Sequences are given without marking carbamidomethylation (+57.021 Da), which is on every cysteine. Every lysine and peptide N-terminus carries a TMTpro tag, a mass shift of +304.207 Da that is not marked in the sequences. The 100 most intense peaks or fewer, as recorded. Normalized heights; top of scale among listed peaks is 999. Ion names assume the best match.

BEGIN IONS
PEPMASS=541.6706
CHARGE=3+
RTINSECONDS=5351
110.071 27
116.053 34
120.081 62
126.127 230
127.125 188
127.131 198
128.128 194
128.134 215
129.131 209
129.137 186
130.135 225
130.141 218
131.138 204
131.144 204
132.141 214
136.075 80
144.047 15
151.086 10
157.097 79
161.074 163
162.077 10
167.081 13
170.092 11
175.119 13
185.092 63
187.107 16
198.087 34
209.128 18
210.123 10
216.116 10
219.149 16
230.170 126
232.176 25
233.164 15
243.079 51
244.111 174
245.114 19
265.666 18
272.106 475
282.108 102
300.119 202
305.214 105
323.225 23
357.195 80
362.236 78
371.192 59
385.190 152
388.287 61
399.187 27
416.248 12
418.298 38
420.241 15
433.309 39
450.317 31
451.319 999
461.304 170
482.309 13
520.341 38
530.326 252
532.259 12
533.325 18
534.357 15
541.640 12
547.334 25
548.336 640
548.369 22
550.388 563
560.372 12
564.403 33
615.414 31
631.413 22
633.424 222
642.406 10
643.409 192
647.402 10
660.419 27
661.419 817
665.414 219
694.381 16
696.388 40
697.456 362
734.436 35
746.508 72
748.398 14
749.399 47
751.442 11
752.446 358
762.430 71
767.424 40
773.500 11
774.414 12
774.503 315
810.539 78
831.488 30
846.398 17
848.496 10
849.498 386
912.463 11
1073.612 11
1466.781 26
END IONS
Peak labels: 451.319 is y1; 661.419 is b4; 548.336 is b3; 550.388 is y2; 849.498 is y5; 752.446 is y4; 774.503 is b5; 530.326 is b3-H2O; 126.127 is reporter; 130.135 is reporter; 633.424 is a4; 665.414 is y3; 130.141 is reporter; 128.134 is reporter; 132.141 is reporter; 129.131 is reporter; 131.144 is reporter; 131.138 is reporter; 300.119 is PSD internal; 127.131 is reporter; 128.128 is reporter; 643.409 is b4-H2O; 127.125 is reporter; 129.137 is reporter; 461.304 is b2; 305.214 is cleaved tag; 282.108 is PSD-H2O internal; 157.097 is PS-CO internal; 362.236 is b1; 746.508 is a5; 185.092 is PS internal; 433.309 is a2; 520.341 is a3; 734.436 is y4-H2O; 831.488 is y5-H2O; 399.187 is PSDV internal; 187.107 is VS internal; 167.081 is PS-H2O internal; 416.248 is y5-H2O^2+; 1073.612 is b8; 647.402 is y3-H2O
Assignment: GVSLLPSDVK (prob. 99%)
Monoisotopic mass: 1621.9900 Da
Mass error: -0.0 ppm
Matched intensity: 75%
Cleavages seen: 9 of 9
From protein: Putative helicase MOV-10 (Mov10, P23249)
Location: 481-490
Taxon: Mus musculus
Observed mass: 1621.990 Da
Order taken from the database: none

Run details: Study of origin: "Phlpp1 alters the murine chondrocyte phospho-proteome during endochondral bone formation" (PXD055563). Taxonomy: Mus musculus. The sample: material: chondrocytes; extract: total protein (unenriched); fraction: 01. The protein sample was treated with trypsin for digestion. Mass spectrometer used: Orbitrap Fusion Lumos.